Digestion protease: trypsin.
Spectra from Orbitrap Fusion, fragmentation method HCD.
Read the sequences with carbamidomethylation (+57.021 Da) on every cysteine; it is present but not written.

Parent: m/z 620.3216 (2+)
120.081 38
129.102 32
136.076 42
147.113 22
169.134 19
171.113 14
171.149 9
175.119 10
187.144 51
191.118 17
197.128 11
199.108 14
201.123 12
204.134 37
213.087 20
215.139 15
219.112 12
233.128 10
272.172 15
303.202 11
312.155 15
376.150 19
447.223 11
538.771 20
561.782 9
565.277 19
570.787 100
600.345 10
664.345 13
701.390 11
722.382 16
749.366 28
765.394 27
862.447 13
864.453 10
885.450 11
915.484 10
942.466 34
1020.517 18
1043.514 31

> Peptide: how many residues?
12 residues in total.

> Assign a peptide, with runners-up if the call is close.
VPTGYNGTFVGK
Reliability: secure
Other candidates: none

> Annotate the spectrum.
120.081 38 Imm-F
129.102 32 y(1)-H2O
136.076 42 Imm-Y
147.113 22 y(1)
169.134 19 a(2)
171.113 14 int. PT-CO
171.149 9 ?
175.119 10 ?
187.144 51 ?
191.118 17 ?
197.128 11 b(2)
199.108 14 int. PT
201.123 12 ?
204.134 37 y(2)
213.087 20 ?
215.139 15 ?
219.112 12 ?
233.128 10 ?
272.172 15 ?
303.202 11 y(3)
312.155 15 ?
376.150 19 ?
447.223 11 ?
538.771 20 ?
561.782 9 y(11)-H2O^2+
565.277 19 ?
570.787 100 y(11)^2+
600.345 10 ?
664.345 13 ?
701.390 11 ?
722.382 16 y(7)
749.366 28 ?
765.394 27 ?
862.447 13 ?
864.453 10 ?
885.450 11 y(8)
915.484 10 ?
942.466 34 y(9)
1020.517 18 ?
1043.514 31 y(10)

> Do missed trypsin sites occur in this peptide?
None were missed.

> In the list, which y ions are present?
y1, y2, y3, y7, y8, y9, y10 and y11.

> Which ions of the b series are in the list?
b2.